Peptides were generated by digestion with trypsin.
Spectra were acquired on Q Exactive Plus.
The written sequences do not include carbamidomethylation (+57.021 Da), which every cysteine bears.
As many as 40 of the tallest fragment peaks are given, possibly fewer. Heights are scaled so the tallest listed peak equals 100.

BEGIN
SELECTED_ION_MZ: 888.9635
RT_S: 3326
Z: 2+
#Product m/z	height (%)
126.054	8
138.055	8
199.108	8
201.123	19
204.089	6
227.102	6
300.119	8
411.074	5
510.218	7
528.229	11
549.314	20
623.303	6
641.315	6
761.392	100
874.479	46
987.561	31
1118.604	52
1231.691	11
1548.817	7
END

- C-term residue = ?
  Arginine, i.e. R.

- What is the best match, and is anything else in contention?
  EVTDTIMLIPDQVFR (confidence 0.99)

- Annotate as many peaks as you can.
  761.392 y6 | 1118.604 y9 | 874.479 y7 | 987.561 y8 | 549.314 y4 | 201.123 a2 | 1231.691 y10 | 528.229 b5-H2O | 1548.817 y13 | 641.315 b6-H2O

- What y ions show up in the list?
  y4, y6, y7, y8, y9, y10 and y13.